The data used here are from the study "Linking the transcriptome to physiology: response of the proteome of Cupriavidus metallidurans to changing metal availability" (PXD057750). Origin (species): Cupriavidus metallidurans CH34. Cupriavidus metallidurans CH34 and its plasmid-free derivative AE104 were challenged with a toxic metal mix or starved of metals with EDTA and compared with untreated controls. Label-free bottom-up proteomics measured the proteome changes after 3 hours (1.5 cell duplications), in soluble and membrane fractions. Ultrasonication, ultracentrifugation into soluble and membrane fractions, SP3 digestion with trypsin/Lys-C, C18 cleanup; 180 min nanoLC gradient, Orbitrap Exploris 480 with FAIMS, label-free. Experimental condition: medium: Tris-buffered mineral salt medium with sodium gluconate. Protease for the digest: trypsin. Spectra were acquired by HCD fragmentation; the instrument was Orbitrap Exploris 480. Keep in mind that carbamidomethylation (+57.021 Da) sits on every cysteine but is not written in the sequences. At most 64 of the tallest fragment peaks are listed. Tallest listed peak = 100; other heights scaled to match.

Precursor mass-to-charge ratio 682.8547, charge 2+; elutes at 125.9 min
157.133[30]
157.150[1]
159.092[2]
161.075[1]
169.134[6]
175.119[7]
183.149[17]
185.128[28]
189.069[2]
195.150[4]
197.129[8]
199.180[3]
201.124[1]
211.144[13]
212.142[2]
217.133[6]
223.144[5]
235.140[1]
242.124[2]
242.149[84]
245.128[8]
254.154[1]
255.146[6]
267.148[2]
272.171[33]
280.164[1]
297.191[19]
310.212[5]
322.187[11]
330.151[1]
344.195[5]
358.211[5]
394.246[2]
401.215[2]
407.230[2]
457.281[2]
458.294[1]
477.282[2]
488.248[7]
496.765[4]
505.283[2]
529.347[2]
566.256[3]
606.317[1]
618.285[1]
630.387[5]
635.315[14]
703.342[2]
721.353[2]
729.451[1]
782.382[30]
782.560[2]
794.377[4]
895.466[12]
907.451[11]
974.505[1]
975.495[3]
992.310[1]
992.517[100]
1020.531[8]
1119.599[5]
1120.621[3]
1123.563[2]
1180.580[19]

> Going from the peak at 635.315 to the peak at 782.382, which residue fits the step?
The gap equals 147.067 and corresponds to phenylalanine (F), which has a residue mass of 147.068.

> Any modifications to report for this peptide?
Negative.

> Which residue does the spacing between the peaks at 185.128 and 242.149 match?
Gap of 57.021 observed, consistent with residue mass 57.021 for glycine (G).

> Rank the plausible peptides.
ALGMPLFFSEPR
Chance of being right: 0.99

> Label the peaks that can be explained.
a2 at 157.133, int. GM-CO at 161.075, y1 at 175.119, int. PL-CO at 183.149, b2 at 185.128, int. GM at 189.069, int. PL at 211.144, b3 at 242.149, y2-NH3 at 255.146, y2 at 272.171, int. PLF at 358.211, y3 at 401.215, y4 at 488.248, y8++ at 496.765, int. PLFF at 505.283, y5-NH3 at 618.285, y5 at 635.315, int. PLFFSE at 721.353, y6 at 782.382, y7 at 895.466, y8-H2O at 974.505, y8-NH3 at 975.495, y8 at 992.517, y9 at 1123.563, y10 at 1180.580
Probable co-eluting peptide: FPVIIIDEDFR [z=2] - b2 at 245.128, y2 at 322.187, b3 at 344.195, b4 at 457.281, y4 at 566.256, y7 at 907.451, y8 at 1020.531, y9 at 1119.599